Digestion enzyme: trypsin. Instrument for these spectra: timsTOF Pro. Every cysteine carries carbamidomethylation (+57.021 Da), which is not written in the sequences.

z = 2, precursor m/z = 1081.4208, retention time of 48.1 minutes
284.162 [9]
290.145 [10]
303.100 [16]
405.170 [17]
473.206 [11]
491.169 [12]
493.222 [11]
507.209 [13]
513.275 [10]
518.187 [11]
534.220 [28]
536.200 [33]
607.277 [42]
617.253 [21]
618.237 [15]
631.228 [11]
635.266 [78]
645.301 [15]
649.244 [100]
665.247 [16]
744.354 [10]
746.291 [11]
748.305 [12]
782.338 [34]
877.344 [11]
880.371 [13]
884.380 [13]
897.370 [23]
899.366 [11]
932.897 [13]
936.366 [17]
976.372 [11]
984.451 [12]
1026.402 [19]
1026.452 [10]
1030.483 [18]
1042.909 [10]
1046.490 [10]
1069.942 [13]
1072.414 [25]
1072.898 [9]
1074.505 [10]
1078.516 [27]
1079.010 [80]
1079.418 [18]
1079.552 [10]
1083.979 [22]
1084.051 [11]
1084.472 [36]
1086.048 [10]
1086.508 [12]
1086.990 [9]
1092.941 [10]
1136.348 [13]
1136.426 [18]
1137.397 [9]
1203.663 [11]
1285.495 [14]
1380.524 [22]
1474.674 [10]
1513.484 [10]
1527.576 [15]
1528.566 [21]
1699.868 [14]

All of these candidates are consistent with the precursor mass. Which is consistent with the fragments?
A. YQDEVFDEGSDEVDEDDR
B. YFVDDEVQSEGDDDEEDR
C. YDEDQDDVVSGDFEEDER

Option A: YQDEVFDEGSDEVDEDDR. How many b and y ions does each candidate match? 16 for A, 1 for B and 1 for C.

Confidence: 0.99
Identified fragments:
mz,ion
649.244,y5
635.266,b5
607.277,a5
782.338,b6
536.200,b4
534.220,y4
1072.414,precursor-H2O^2+
897.370,b7
1380.524,y12
617.253,b5-H2O
1026.402,b8
1079.418,y9
1136.426,y10
405.170,y3
618.237,b5-NH3
1527.576,y13
1285.495,b11
748.305,y6
518.187,b4-H2O
877.344,y7
631.228,y5-H2O
290.145,y2
1072.898,precursor-NH3^2+